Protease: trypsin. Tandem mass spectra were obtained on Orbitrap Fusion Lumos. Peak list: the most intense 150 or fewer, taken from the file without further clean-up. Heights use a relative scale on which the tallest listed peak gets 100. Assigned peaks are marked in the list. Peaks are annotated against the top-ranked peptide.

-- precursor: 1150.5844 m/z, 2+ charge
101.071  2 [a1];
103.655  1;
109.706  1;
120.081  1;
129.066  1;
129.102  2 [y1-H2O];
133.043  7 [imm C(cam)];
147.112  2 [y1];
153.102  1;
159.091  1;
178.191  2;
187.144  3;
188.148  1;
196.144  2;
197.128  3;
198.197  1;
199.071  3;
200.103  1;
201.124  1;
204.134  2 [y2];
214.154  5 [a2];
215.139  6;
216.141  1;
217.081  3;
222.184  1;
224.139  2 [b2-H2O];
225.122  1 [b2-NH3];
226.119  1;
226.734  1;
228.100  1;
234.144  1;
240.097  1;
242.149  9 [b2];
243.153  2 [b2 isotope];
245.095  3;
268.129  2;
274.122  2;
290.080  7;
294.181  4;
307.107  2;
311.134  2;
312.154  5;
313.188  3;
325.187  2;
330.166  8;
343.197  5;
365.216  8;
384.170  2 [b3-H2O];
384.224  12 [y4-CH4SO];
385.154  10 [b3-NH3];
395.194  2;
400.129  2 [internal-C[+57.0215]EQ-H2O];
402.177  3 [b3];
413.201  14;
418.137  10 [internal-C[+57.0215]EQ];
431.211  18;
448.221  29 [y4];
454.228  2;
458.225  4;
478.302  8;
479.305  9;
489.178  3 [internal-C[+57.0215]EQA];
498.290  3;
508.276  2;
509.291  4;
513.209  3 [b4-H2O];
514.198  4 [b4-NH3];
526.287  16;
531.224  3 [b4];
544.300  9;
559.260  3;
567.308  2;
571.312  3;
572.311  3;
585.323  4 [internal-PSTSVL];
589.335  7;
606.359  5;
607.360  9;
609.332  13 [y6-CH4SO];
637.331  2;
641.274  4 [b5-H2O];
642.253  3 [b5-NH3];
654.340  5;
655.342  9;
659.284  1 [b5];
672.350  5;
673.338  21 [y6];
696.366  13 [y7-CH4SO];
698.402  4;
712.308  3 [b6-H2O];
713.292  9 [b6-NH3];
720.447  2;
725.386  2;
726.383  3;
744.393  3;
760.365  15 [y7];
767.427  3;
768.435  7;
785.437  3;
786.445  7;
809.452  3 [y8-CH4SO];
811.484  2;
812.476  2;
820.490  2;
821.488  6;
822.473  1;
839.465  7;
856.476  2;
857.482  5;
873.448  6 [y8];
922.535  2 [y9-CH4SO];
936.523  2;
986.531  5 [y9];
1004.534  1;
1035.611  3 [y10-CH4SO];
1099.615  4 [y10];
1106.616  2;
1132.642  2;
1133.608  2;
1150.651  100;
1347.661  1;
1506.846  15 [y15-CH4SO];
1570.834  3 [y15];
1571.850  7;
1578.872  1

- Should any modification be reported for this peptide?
  Affirmative: carbamidomethylation on C3 and oxidation on M19.

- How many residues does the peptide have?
  The peptide is 21 residues long.

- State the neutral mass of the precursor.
  That works out to 2299.154 Da: (m/z − 1.00728) × 2.

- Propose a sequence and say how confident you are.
  QLC[+57.0215]EQAPSTSVLLLSPQPM[+15.9949]GK
Match probability: 0.99